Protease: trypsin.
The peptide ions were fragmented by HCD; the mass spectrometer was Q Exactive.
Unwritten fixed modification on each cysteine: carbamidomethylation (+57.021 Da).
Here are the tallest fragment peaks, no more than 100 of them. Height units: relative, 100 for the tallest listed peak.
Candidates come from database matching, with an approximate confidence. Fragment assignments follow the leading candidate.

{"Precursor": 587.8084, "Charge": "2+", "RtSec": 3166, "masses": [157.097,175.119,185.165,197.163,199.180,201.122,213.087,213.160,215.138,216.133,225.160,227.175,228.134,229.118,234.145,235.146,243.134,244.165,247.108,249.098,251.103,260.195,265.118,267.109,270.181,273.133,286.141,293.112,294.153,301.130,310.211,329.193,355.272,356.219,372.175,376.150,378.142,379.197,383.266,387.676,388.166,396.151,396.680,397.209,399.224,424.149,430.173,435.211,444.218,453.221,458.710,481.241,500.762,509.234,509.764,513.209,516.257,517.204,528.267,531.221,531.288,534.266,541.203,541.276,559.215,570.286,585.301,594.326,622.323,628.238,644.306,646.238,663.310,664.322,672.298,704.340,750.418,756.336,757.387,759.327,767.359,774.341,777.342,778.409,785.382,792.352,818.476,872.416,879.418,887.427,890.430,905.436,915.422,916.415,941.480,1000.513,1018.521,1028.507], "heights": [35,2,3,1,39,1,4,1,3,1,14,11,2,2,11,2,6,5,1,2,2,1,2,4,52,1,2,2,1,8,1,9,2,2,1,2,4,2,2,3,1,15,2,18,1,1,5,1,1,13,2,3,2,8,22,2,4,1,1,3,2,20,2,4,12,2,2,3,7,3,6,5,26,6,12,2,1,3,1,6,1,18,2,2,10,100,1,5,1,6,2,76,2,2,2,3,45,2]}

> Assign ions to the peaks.
- y6, 792.352
- y7, 905.436
- b3, 270.181
- y8, 1018.521
- internal-LI-28, 199.180
- b2, 157.097
- y5, 663.310
- y8^2, 509.764
- y4, 534.266
- y3, 397.209
- y6-18, 774.341
- internal-EEH, 396.151
- y7^2, 453.221
- internal-EEHY, 559.215
- internal-LI, 227.175
- y2, 234.145
- internal-HY, 301.130
- internal-IEEH, 509.234
- internal-IE, 243.134
- y7-18, 887.427
- internal-EHY, 430.173
- y4-18, 516.257
- internal-EH, 267.109
- internal-EEH-18, 378.142
- internal-IE-28, 215.138
- internal-VL-28, 185.165
- y8-18, 1000.513
- y6-18^2, 387.676
- internal-YS, 251.103
- internal-LIE, 356.219
- b7, 778.409
- b8, 941.480
- y8-18^2, 500.762
- b4, 383.266
- y6^2, 396.680
- y3-18, 379.197
- b9, 1028.507
- internal-EH-18, 249.098
- a4, 355.272
- internal-HY-28, 273.133
- internal-EHYS, 517.204
- internal-VL, 213.160
- y2-18, 216.133
- y7-18^2, 444.218
- a7, 750.418
- internal-IEE, 372.175
- y6-17^2, 388.166

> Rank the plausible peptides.
GVLIEEHYSK (confidence 99%)